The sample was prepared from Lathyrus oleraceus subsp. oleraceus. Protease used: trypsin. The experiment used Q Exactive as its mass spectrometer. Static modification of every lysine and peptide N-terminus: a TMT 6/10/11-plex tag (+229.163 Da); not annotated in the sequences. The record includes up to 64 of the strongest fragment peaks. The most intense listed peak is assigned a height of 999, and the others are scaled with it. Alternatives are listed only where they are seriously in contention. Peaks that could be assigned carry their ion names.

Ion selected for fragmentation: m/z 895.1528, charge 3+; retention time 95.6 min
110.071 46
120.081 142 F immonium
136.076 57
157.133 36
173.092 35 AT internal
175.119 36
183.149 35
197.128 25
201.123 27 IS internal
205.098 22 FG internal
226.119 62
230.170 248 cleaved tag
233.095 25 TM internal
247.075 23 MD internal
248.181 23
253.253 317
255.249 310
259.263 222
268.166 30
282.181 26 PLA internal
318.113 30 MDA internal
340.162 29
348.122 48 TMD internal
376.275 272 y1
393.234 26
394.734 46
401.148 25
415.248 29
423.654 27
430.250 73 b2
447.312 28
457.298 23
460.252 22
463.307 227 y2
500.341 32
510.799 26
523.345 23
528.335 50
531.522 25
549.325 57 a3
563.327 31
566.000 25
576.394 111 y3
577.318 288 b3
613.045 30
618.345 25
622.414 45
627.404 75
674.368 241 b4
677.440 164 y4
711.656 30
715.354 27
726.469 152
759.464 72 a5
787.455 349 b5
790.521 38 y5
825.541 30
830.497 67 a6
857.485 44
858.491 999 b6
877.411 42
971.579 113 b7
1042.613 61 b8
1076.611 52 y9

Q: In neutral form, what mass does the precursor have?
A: First m/z − 1.00728, then × 3: 2682.437 Da.

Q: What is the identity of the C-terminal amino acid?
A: Residue: lysine (K).

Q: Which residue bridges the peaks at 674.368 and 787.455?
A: A difference of 113.087 is observed; it matches leucine or isoleucine (L/I), residue mass 113.084.

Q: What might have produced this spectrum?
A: {"AEFPLAIATMDAFGGGDLTISK": "99%"}

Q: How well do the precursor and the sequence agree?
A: Computed m/z 895.1521, giving +0.8 ppm error.

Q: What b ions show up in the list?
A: b2, b3, b4, b5, b6, b7 and b8.

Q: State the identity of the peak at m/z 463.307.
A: That peak, m/z 463.307, is y2: the last 2 residues (SK), charge 1+.

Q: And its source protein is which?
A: CBBY-like protein (KIW84_014647, A0A9D5BN88, Pisum sativum), residues 349 to 370.